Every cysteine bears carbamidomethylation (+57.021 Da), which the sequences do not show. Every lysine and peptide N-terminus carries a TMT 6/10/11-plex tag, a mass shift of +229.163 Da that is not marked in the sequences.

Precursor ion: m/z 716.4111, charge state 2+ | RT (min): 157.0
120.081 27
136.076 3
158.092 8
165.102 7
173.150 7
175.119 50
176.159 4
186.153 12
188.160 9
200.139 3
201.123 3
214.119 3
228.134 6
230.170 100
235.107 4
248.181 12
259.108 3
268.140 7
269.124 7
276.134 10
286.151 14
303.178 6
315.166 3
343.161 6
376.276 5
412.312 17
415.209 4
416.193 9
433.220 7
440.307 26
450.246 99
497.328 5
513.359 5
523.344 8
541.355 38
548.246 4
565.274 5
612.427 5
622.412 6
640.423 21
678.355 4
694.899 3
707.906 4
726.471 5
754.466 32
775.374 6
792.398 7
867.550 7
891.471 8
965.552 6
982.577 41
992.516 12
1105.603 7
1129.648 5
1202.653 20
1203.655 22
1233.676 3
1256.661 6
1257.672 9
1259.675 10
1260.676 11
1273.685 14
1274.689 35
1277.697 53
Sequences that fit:
1. PLTVNLDFQR, near certain
Mods: only the fixed ones
Formula: C62[13C]4H107N16[15N]O18
Mass error: -0.6 ppm
Explained intensity: 68%
Backbone bonds with an ion: 9 of 9
Protein: Acid ceramidase (ASAH1, Q13510)
Order taken from the database: none
Marked peaks: 230.17 (cleaved tag); 450.25 (y3); 175.12 (y1); 982.58 (b7); 541.36 (b3); 754.47 (b5); 120.08 (imm. F); 440.31 (b2); 640.42 (b4); 412.31 (a2); 286.15 (y2-17); 992.52 (y8); 276.13 (int(FQ)); 891.47 (y7); 158.09 (y1-17); 523.34 (b3-18); 433.22 (y3-17); 867.55 (b6); 1105.60 (y9); 792.40 (y6); 228.13 (int(NL)); 775.37 (y6-17); 622.41 (b4-18); 343.16 (int(NLD)); 303.18 (y2); 965.55 (b7-17); 612.43 (a4); 726.47 (a5); 513.36 (a3); 1129.65 (b8); 565.27 (y4); 678.36 (y5); 548.25 (y4-17); 214.12 (int(VN)); 315.17 (int(TVN)); 200.14 (int(NL-28)); 201.12 (int(TV))

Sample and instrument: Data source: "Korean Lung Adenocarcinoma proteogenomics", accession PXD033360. The sample was sourced from Homo sapiens. Experimental condition: material: lung tissue; clinical group: never-smoker lung adenocarcinoma without EGFR or ALK alteration; extract: tryptic peptides, high-pH reversed-phase fraction, global proteome; fraction: 15. Proteins were subjected to digestion with trypsin. How were the spectra acquired? On Q Exactive, using HCD.